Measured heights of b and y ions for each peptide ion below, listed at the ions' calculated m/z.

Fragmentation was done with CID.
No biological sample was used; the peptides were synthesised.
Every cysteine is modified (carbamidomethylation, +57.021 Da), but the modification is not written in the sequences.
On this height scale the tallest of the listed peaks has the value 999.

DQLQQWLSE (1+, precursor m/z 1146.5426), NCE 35
[357.1768, 10] [b3]  [485.2354, 40] [b4]  [534.2559, 20] [y4]  [613.2940, 120] [b5]  [662.3144, 80] [y5]  [790.3730, 60] [y6]  [799.3734, 400] [b6]  [903.4570, 90] [y7]  [912.4574, 999] [b7]  [999.4894, 619] [b8]
[1031.5156, 40] [y8]

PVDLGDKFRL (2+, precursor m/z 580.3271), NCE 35
[197.1284, 139] [b2]  [288.2030, 76] [y2]  [312.1554, 632] [b3]  [368.2110, 51] [y6(2+)]  [425.2395, 405] [b4]  [435.2714, 202] [y3]  [436.7292, 25] [b8(2+)]  [482.2609, 999] [b5]  [514.7798, 708] [b9(2+)]  [531.8007, 329] [y9(2+)]
[563.3664, 759] [y4]  [597.2878, 316] [b6]  [678.3933, 152] [y5]  [725.3828, 63] [b7]  [735.4148, 797] [y6]  [848.4988, 468] [y7]  [872.4512, 51] [b8]  [963.5258, 696] [y8]  [1028.5524, 63] [b9]  [1062.5942, 38] [y9]

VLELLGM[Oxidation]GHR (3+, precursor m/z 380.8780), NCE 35
[185.1033, 150] [y3(2+)]  [213.1598, 130] [b2]  [258.6210, 20] [y4(2+)]  [287.1317, 40] [y5(2+)]  [342.2024, 20] [b3]  [343.6738, 60] [y6(2+)]  [369.1993, 10] [y3]  [400.2158, 100] [y7(2+)]  [464.7371, 999] [y8(2+)]  [516.2347, 10] [y4]
[521.2791, 160] [y9(2+)]  [573.2562, 10] [y5]

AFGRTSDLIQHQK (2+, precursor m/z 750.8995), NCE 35
[275.1714, 40] [y2]  [276.1343, 10] [b3]  [412.2303, 140] [y3]  [432.2354, 40] [b4]  [481.2587, 60] [b9(2+)]  [533.2831, 20] [b5]  [535.2855, 20] [y9(2+)]  [540.2889, 80] [y4]  [545.2880, 20] [b10(2+)]  [613.8174, 160] [b11(2+)]
[620.3151, 100] [b6]  [641.8467, 50] [y11(2+)]  [653.3729, 60] [y5]  [677.8467, 999] [b12(2+)]  [715.3810, 40] [y12(2+)]  [735.3420, 699] [b7]  [766.4570, 380] [y6]  [848.4261, 140] [b8]  [881.4839, 20] [y7]  [961.5101, 400] [b9]
[968.5160, 30] [y8]  [1069.5636, 50] [y9]  [1089.5687, 619] [b10]  [1226.6277, 280] [b11]  [1354.6863, 20] [b12]

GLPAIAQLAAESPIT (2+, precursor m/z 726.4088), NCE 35
[330.2024, 100] [y3]  [339.2027, 50] [b4]  [417.2344, 539] [y4]  [452.2867, 240] [b5]  [523.3239, 60] [b6]  [546.2770, 120] [y5]  [617.3141, 410] [y6]  [651.3824, 100] [b7]  [688.3512, 190] [y7]  [764.4665, 180] [b8]
[801.4352, 100] [y8]  [835.5036, 519] [b9]  [906.5407, 230] [b10]  [929.4938, 80] [y9]  [1000.5309, 410] [y10]  [1035.5834, 999] [b11]  [1113.6150, 50] [y11]  [1122.6154, 180] [b12]  [1219.6681, 10] [b13]  [1332.7522, 20] [b14]

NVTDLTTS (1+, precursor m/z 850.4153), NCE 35
[315.1663, 13] [b3]  [421.2293, 26] [y4]  [430.1932, 117] [b4]  [536.2562, 39] [y5]  [543.2773, 571] [b5]  [637.3039, 195] [y6]  [644.3250, 999] [b6]  [736.3723, 13] [y7]  [745.3727, 739] [b7]

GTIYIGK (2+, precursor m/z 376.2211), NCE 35
[147.1128, 30] [y1]  [159.0764, 270] [b2]  [204.1343, 80] [y2]  [272.1605, 60] [b3]  [297.1865, 230] [y5(2+)]  [317.2183, 90] [y3]  [347.7103, 70] [y6(2+)]  [435.2238, 50] [b4]  [480.2816, 599] [y4]  [548.3079, 70] [b5]
[593.3657, 999] [y5]  [605.3293, 30] [b6]

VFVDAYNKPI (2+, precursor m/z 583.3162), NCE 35
[229.1547, 754] [y2]  [247.1441, 326] [b2]  [346.2125, 122] [b3]  [353.2001, 20] [y6(2+)]  [357.2496, 143] [y3]  [460.2478, 163] [y8(2+)]  [461.2395, 143] [b4]  [469.2425, 122] [b8(2+)]  [471.2926, 184] [y4]  [517.7689, 347] [b9(2+)]
[532.2766, 184] [b5]  [533.7820, 102] [y9(2+)]  [634.3559, 367] [y5]  [695.3399, 224] [b6]  [705.3930, 204] [y6]  [809.3828, 245] [b7]  [820.4199, 550] [y7]  [919.4883, 754] [y8]  [937.4778, 999] [b8]  [1034.5305, 20] [b9]
[1066.5568, 20] [y9]

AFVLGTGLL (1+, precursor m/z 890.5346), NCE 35
[431.2653, 24] [b4]  [460.2766, 143] [y5]  [488.2867, 71] [b5]  [573.3607, 309] [y6]  [589.3344, 119] [b6]  [646.3559, 166] [b7]  [672.4291, 119] [y7]  [759.4399, 999] [b8]

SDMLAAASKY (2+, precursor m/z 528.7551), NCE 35
[182.0812, 340] [y1]  [203.0663, 20] [b2]  [310.1761, 70] [y2]  [334.1067, 70] [b3]  [397.2082, 110] [y3]  [427.7257, 30] [y8(2+)]  [438.2182, 100] [b9(2+)]  [447.1908, 120] [b4]  [468.2453, 120] [y4]  [518.2279, 160] [b5]
[539.2824, 160] [y5]  [589.2650, 330] [b6]  [610.3195, 220] [y6]  [660.3021, 170] [b7]  [723.4036, 70] [y7]  [747.3342, 180] [b8]  [854.4440, 50] [y8]  [875.4291, 999] [b9]

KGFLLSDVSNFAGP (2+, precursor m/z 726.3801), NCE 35
[244.1292, 60] [y3]  [333.1921, 40] [b3]  [391.1976, 60] [y4]  [446.2762, 140] [b4]  [505.2405, 60] [y5]  [559.3602, 200] [b5]  [592.2725, 180] [y6]  [604.8192, 200] [b11(2+)]  [640.3377, 400] [b12(2+)]  [646.3923, 130] [b6]
[668.8484, 649] [b13(2+)]  [691.3409, 90] [y7]  [761.4192, 60] [b7]  [806.3679, 40] [y8]  [860.4876, 280] [b8]  [893.4000, 190] [y9]  [947.5197, 120] [b9]  [1006.4840, 80] [y10]  [1061.5626, 170] [b10]  [1119.5681, 20] [y11]
[1208.6310, 400] [b11]  [1266.6365, 10] [y12]  [1279.6681, 999] [b12]  [1336.6896, 430] [b13]

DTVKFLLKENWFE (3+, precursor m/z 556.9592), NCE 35
[217.0819, 13] [b2]  [295.1288, 135] [y2]  [296.1605, 27] [b5(2+)]  [409.2445, 27] [b7(2+)]  [426.6980, 54] [y6(2+)]  [444.2453, 67] [b4]  [473.2920, 27] [b8(2+)]  [481.2082, 40] [y3]  [483.2400, 108] [y7(2+)]  [537.8134, 203] [b9(2+)]
[591.3137, 27] [b5]  [594.8348, 40] [b10(2+)]  [595.2511, 27] [y4]  [677.3637, 27] [y10(2+)]  [687.8745, 432] [b11(2+)]  [704.3978, 67] [b6]  [724.2937, 27] [y5]  [726.8979, 54] [y11(2+)]  [761.4086, 999] [b12(2+)]  [817.4818, 149] [b7]
[852.3887, 40] [y6]  [965.4727, 27] [y7]  [1078.5568, 40] [y8]

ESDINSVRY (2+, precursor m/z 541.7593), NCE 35
[182.0812, 80] [y1]  [332.1089, 40] [b3]  [338.1823, 529] [y2]  [376.2085, 20] [y6(2+)]  [433.7220, 70] [y7(2+)]  [437.2507, 190] [y3]  [445.1929, 50] [b4]  [451.2223, 160] [b8(2+)]  [524.2827, 999] [y4]  [559.2358, 20] [b5]
[638.3256, 779] [y5]  [646.2679, 20] [b6]  [745.3363, 40] [b7]  [751.4097, 50] [y6]  [866.4366, 90] [y7]  [901.4374, 50] [b8]

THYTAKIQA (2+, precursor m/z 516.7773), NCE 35
[218.1135, 30] [y2]  [239.1139, 509] [b2]  [331.1976, 20] [y3]  [402.1772, 260] [b3]  [408.2242, 30] [b7(2+)]  [459.2926, 50] [y4]  [466.2534, 180] [y8(2+)]  [472.2534, 180] [b8(2+)]  [503.2249, 50] [b4]  [530.3297, 70] [y5]
[574.2620, 50] [b5]  [631.3774, 290] [y6]  [702.3569, 50] [b6]  [794.4407, 999] [y7]  [815.4410, 80] [b7]